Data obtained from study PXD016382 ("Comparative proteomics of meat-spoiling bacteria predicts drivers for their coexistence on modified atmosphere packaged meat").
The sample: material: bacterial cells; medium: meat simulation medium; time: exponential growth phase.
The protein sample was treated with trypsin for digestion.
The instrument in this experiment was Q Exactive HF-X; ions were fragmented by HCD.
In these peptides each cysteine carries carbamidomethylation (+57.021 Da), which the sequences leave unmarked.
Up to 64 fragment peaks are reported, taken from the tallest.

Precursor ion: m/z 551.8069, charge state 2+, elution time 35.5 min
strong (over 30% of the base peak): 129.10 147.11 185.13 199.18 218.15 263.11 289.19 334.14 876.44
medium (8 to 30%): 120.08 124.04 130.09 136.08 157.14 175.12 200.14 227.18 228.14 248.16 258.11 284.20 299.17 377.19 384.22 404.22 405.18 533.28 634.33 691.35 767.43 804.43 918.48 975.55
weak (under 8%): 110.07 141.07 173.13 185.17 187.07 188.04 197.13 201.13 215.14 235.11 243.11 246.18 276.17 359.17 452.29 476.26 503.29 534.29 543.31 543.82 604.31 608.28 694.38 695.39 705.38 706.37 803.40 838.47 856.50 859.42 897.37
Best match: LINQMEQVK (near certain)
Mods: none
Monoisotopic mass: 1101.5852 Da
Error: +12.7 ppm
Intensity explained: 26%
Bond coverage: 5 of 8
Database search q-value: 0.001
Protein match: Anthranilate synthase component 1 (trpE, A0A1D2L6I9)
Protein positions: 369-377
Taxon: Brochothrix thermosphacta
Precursor neutral mass: 1101.599 Da
Peak annotations: 129.10 (y1-H2O); 130.09 (y1-NH3); 147.11 (y1); 199.18 (a2); 227.18 (b2); 246.18 (y2); 503.29 (y4); 634.33 (y5); 859.42 (y7-NH3); 876.44 (y7)